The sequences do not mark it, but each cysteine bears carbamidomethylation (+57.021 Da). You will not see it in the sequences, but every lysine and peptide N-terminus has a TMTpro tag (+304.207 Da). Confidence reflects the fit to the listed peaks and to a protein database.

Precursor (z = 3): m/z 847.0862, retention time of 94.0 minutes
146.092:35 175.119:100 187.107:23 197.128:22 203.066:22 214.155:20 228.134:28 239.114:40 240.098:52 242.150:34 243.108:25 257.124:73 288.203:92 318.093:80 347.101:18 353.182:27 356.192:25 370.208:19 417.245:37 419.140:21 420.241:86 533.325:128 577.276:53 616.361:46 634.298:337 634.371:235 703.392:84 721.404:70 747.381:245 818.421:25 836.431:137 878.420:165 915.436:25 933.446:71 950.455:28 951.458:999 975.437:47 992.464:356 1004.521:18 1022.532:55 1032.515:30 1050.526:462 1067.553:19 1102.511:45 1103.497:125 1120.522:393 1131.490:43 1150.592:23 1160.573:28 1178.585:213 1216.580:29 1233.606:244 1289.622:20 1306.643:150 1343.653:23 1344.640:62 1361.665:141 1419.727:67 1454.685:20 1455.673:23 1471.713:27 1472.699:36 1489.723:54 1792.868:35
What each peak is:
175.119	y1
203.066	SD internal
214.155	QL-CO internal
228.134	VQ internal
242.150	QL internal
243.108	QN internal
257.124	QQ internal
288.203	y2
318.093	SDD internal
347.101	GCE internal
356.192	VQQ internal
370.208	QQL internal
417.245	y3
419.140	TSDD internal
420.241	b1
533.325	b2
577.276	y4
616.361	b3-H2O
634.298	y5
634.371	b3
703.392	b4-H2O
721.404	b4
747.381	y6
818.421	b5-H2O
836.431	b5
878.420	y7
933.446	b6-H2O
951.458	b6
975.437	y8-NH3
992.464	y8
1022.532	a7
1032.515	b7-H2O
1050.526	b7
1102.511	y9-H2O
1103.497	y9-NH3
1120.522	y9
1150.592	a8
1160.573	b8-H2O
1178.585	b8
1216.580	y10-NH3
1233.606	y10
1289.622	b9-NH3
1306.643	b9
1343.653	y11-H2O
1344.640	y11-NH3
1361.665	y11
1419.727	b10
1471.713	y12-H2O
1472.699	y12-NH3
1489.723	y12
1792.868	b13
Putative peptide: DLTSDDVQQLQNMLGCELR [secure]
Matched intensity: 94%; Backbone bonds with an ion: 18 of 18; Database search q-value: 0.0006; Protein: cGMP-dependent 3',5'-cyclic phosphodiesterase (Pde2a, Q01062); Neutral mass: 2538.237 Da; Stretches of unproven order: none

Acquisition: Origin (species): Rattus norvegicus. Cleavage enzyme: trypsin. Source instrument: Q Exactive HF.